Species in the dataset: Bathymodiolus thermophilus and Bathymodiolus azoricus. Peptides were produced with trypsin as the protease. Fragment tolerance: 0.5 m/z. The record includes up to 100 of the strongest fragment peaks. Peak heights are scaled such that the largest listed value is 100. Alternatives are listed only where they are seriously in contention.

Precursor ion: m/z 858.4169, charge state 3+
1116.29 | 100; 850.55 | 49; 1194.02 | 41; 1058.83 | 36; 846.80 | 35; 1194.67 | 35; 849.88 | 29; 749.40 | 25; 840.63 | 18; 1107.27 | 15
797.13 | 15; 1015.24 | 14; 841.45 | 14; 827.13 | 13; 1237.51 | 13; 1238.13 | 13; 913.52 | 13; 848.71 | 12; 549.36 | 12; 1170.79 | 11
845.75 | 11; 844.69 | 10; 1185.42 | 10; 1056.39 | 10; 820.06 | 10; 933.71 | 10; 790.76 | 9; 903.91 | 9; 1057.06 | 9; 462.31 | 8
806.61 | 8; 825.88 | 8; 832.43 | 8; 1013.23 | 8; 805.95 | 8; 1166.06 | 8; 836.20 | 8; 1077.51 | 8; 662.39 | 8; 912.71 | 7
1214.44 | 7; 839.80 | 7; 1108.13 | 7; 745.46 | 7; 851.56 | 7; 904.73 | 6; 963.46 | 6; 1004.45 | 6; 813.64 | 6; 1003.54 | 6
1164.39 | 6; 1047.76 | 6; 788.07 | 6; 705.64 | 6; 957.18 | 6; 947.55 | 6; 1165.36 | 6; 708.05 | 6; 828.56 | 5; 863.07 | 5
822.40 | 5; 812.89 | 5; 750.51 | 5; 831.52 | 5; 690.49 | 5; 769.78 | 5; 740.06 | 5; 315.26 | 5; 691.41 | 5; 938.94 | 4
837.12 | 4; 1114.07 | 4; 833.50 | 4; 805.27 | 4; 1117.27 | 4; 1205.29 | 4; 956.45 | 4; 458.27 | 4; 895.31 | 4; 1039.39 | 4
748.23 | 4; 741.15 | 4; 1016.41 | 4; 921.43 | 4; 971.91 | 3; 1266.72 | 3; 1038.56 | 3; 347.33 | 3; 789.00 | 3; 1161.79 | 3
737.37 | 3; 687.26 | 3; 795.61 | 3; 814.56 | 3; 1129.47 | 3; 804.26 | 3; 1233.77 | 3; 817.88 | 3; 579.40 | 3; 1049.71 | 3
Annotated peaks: {"y20^2+": 1116.29, "y8": 850.55, "y22^2+": 1194.02, "y19^2+": 1058.83, "y7": 749.40, "y20-18^2+": 1107.27, "b15-18^2+": 797.13, "y18^2+": 1015.24, "y15^2+": 827.13, "y23^2+": 1237.51, "y5": 549.36, "b22^2+": 1170.79, "y17^2+": 933.71, "b17-18^2+": 903.91, "y4": 462.31, "y10": 1077.51, "y6": 662.39, "y14^2+": 745.46, "y8 M+1": 851.56, "y9": 963.46, "b8": 822.40, "y7 M+1": 750.51, "b5": 458.27, "b9": 921.43, "y3": 347.33}
Likeliest peptide: VSGVDSYNVYHSTSNITSLSDLSK
Match probability: 99%
Formula: C110H173N29O42
Theoretical neutral mass: 2572.2293 Da
Precursor mass error: -0.2 ppm
Share of listed intensity explained: 44%
Bonds covered: 18 of 23
Stretches of unproven order: G3-V4, H11-S14, S23-K24